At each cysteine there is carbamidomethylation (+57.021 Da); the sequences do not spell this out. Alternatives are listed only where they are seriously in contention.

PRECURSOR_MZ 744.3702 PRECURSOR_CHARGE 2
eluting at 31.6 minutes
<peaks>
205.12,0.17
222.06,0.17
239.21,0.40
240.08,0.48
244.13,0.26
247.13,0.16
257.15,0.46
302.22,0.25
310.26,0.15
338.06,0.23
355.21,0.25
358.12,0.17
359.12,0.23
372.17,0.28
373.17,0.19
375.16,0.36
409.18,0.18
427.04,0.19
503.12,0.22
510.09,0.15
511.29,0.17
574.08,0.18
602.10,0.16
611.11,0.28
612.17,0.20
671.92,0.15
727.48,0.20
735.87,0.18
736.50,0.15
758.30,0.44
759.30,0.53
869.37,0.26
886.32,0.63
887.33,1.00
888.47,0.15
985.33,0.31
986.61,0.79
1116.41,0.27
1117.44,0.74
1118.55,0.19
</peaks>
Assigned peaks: y2 +YR (338.06), y3 +A (409.18), y4 +T (510.09), y5 +T (611.11), y6 +F (758.30), y7 +Q (886.32), y8 +V (985.33), y9 +M (1116.41), b2 +KQ (257.15), b3 +D (372.17), b4 +M (503.12), b5 +V (602.10), y7-NH3 (869.37), b2-NH3 (240.08)
Likeliest peptide: KQDMVQFTTAYR (prob. 0.99)
Share of listed intensity explained: 36%
Bonds covered: 9 of 11
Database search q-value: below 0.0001
Measured neutral mass: 1486.726 Da

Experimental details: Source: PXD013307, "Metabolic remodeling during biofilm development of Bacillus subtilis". Species: Bacillus subtilis subsp. subtilis NCIB 3610 = ATCC 6051 = DSM 10. Experimental condition: strain: NCIB 3610; material: pellicle biofilm cells; time: 28 h. Protease used: trypsin. MS/MS fragmentation: HCD. The fragment scans are low resolution (about ±0.5 m/z).